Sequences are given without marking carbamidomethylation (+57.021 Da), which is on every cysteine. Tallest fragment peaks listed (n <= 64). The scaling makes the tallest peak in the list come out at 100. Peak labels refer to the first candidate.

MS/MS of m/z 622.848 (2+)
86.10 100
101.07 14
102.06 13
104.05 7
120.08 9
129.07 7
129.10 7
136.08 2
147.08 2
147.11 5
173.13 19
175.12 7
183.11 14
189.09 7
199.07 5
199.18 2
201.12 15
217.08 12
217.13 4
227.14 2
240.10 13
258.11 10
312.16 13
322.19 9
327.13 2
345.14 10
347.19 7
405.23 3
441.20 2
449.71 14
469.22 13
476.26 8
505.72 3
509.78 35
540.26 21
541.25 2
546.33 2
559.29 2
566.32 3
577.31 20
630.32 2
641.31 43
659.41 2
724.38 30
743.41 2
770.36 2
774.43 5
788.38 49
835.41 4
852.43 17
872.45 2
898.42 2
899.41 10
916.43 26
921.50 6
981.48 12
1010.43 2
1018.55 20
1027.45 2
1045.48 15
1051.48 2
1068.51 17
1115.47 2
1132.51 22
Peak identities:
m/z 86.10: imm L/I
m/z 101.07: imm Q
m/z 102.06: imm E
m/z 120.08: imm F
m/z 129.10: y1-H2O
m/z 147.11: y1
m/z 227.14: b2
m/z 476.26: b8-H2O²⁺
m/z 509.78: y8²⁺
m/z 566.32: y9²⁺
m/z 630.32: int(PFQKE)
m/z 743.41: int(PFQKEL)
m/z 774.43: y6
m/z 921.50: y7
m/z 1018.55: y8
Putative peptide: (ac)-ALPFQKELEK
Assignment confidence: secure
Modified residues: acetylation on the N-terminus
Calculated mass: 1243.6812 Da
Bonds covered: 5 of 9
Organism: Homo sapiens
Measured neutral mass: 1243.681 Da
Order taken from the database: Q5-E9

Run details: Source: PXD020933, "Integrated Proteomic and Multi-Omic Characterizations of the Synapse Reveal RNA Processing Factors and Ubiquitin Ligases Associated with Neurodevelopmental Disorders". Organisms in this study: Homo sapiens and Mus musculus. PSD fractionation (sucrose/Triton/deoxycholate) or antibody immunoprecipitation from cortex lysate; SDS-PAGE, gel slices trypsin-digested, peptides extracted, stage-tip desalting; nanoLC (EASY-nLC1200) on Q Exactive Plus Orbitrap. The proteins were cleaved with trypsin. The peptide ions were fragmented by HCD.